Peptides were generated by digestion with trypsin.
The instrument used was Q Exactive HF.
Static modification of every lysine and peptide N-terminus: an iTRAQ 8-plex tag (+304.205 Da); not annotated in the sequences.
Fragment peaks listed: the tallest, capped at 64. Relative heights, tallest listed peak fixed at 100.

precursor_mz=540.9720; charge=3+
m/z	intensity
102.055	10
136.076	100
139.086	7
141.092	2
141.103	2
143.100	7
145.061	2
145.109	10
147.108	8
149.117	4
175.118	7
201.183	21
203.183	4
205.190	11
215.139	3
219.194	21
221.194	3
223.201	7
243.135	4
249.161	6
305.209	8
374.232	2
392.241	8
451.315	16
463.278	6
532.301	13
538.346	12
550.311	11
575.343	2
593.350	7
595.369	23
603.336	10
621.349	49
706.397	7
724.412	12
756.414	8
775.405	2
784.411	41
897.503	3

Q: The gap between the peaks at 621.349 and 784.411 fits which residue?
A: The residue mass of tyrosine (Y) is 163.063, which matches the gap of 163.062.

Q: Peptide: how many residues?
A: The peptide is 10 residues long.

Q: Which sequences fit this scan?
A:
- SASAYIEGSK	99%

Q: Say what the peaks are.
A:
- 102.055: immonium E
- 136.076: immonium Y
- 145.061: int(GS)
- 215.139: int(IE-CO)
- 243.135: int(IE)
- 305.209: intact tag
- 392.241: b1
- 451.315: y1
- 463.278: b2
- 532.301: b3-H2O
- 538.346: y2
- 550.311: b3
- 593.350: a4
- 595.369: y3
- 603.336: b4-H2O
- 621.349: b4
- 706.397: y4-H2O
- 724.412: y4
- 756.414: a5
- 784.411: b5
- 897.503: b6

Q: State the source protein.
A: ATP synthase subunit d, mitochondrial (A0A3Q1G8A2), residues 100 to 109.